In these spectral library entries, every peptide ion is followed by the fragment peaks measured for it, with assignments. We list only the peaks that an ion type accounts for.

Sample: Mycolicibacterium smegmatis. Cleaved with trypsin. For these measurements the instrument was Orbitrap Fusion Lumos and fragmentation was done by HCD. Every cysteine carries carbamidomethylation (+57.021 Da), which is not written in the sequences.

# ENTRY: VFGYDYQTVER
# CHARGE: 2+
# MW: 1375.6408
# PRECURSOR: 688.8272
        peak          质荷比         相对强度           归属
           1      120.080          515   F immonium
           2      136.075          172   Y immonium
           3      175.118          111           y1
           4      201.123           74       int TV
           5      219.148          899           a2
           6      247.143          341           b2
           7      304.164          292           b3
           8      336.118           86      int GYD
           9      403.228           64           y3
          10      504.276          209           y4
          11      632.333          266           y5
          12      795.396          395           y6
          13      893.389          128       y7-NH3
          14      910.423          552           y7
          15     1073.484           94           b9
          16     1130.505         1000           y9
          17     1277.568           90          y10
Confidence in the match: high